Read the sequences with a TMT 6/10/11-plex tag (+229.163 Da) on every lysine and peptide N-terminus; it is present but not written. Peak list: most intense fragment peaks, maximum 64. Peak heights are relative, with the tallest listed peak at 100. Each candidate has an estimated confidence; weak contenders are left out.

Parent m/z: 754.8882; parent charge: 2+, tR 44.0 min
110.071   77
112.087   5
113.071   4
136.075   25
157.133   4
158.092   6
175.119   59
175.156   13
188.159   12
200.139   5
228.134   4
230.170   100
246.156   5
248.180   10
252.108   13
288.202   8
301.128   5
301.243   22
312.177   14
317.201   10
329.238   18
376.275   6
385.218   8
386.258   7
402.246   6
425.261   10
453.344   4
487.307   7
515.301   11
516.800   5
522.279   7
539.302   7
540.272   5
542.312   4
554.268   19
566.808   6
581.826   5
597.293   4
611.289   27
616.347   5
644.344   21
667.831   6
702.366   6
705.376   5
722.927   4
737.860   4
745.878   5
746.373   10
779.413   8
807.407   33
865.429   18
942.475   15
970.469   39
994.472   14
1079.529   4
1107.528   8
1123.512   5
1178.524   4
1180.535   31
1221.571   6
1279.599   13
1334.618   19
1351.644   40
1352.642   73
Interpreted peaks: imm H = 110.07 | imm R-17 = 112.09 | imm Y = 136.08 | y1-17 = 158.09 | y1 = 175.12 | int(NL-28) = 200.14 | int(NL) = 228.13 | tag ion = 230.17 | int(HN) = 252.11 | y2 = 288.20 | int(YH) = 301.13 | a1 = 301.24 | b1 = 329.24 | y3-17 = 385.22 | b2 = 386.26 | y3 = 402.25 | a3 = 487.31 | b3 = 515.30 | y4-17 = 522.28 | y4 = 539.30 | b7^2 = 554.27 | b8^2 = 611.29 | a4 = 616.35 | b4 = 644.34 | b9^2 = 667.83 | y5 = 702.37 | prec-18^2 = 745.88 | prec-17^2 = 746.37 | a5 = 779.41 | b5 = 807.41 | y6 = 865.43 | a6 = 942.48 | b6 = 970.47 | y7 = 994.47 | a7 = 1079.53 | b7 = 1107.53 | y8 = 1123.51 | y9 = 1180.54 | b8 = 1221.57
Proposed sequence: VGEEYYHNLR
Conf.: confident
Formula: C65[13C]4H102N17[15N]O20; Mass error: -0.3 ppm; Cleavages seen: 9 of 9; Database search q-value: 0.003; Source protein: SNF2 helicase, putative (PF3D7_0624600, C6KT82); Cleavage: one end was not made by the enzyme; Residues the ladder does not order: none

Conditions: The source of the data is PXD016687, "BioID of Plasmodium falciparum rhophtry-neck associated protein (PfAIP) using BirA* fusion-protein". Origin (species): Plasmodium falciparum. Sample conditions: material: schizont-infected erythrocytes; genotype: PfAIP-2xFKBP-GFP with mCherry-FRB-BirA* ligase; extract: streptavidin enrichment of biotinylated proteins; method: TMT labelling, nanoLC-MS/MS Q Exactive Plus, positive DDA; mixed samples: rapalog-treated and untreated. Cleavage enzyme: trypsin.